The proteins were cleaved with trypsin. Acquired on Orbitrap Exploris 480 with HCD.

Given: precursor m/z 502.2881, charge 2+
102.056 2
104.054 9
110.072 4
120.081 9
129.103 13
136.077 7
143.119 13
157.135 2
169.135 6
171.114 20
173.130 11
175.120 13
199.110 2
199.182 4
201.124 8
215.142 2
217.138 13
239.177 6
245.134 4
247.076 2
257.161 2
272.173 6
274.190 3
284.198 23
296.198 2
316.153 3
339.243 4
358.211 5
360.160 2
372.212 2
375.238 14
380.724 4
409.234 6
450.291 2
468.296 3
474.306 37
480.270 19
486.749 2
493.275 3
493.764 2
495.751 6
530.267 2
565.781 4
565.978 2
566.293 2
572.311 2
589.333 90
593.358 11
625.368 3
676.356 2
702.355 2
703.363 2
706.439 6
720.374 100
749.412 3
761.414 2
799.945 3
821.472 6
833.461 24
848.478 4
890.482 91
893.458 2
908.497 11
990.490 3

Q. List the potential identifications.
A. LGLMDVTVR 0.99

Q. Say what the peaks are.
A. {"y1": 175.120, "y2": 274.190, "y3": 375.238, "y4": 474.306, "y5": 589.333, "y6": 720.374, "y7": 833.461, "y8": 890.482, "b2": 171.114, "b3": 284.198, "b5": 530.267, "y2-17": 257.161, "y3-17": 358.211, "y5-17": 572.311, "a2": 143.119, "internal LM-28": 217.138, "internal LM": 245.134, "internal MD": 247.076, "internal DVT": 316.153, "internal LMD": 360.160, "M immonium": 104.054}
Probable co-eluting peptide: LSIPTKANLYSDLIAHPR [z=4] - b2 201.124, y2 272.173, y3 409.234, y4 480.270, y5 593.358, y6 706.439, y7 821.472, y8 908.497